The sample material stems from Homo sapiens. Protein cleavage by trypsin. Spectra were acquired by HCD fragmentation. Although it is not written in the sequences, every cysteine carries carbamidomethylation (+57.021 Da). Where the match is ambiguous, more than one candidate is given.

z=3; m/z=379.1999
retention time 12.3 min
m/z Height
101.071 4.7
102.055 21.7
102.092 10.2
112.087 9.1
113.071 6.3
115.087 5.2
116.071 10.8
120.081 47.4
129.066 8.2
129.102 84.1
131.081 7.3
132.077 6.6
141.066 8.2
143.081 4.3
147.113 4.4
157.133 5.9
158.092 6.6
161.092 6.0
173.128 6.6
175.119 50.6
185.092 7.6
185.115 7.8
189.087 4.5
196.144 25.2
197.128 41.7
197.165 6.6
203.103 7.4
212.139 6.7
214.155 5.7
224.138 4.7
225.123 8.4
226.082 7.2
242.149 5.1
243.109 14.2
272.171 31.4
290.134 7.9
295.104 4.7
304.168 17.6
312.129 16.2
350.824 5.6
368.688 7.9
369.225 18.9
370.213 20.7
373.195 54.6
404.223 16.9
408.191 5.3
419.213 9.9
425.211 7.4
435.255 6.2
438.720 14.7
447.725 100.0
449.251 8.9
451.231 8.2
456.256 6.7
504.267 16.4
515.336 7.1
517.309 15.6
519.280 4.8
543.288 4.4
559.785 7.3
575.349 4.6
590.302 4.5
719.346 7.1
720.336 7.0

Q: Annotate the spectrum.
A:
175.12  y1
451.23  y3
304.17  y4(2+)
368.69  y5(2+)
419.21  y6(2+)
447.73  y7(2+)
504.27  y8(2+)
242.15  b2
158.09  y1-17
590.30  y4-17
719.35  y5-17
438.72  y7-18(2+)
224.14  b2-18
225.12  b2-17
101.07  a1
214.16  a2
373.20  prec-18(3+)
102.06  imm E
112.09  imm R-17
120.08  imm F

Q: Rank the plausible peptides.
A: {"QLGTERFER": "confident"}

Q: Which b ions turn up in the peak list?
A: b2.

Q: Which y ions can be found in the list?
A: y1, y3, y4, y5, y6, y7 and y8.

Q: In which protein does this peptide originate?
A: Testis-specific gene 10 protein (TSGA10, Q9BZW7), residues 633 to 641.

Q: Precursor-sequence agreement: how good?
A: Taking 379.2000 as the calculated m/z, the error equals -0.3 ppm.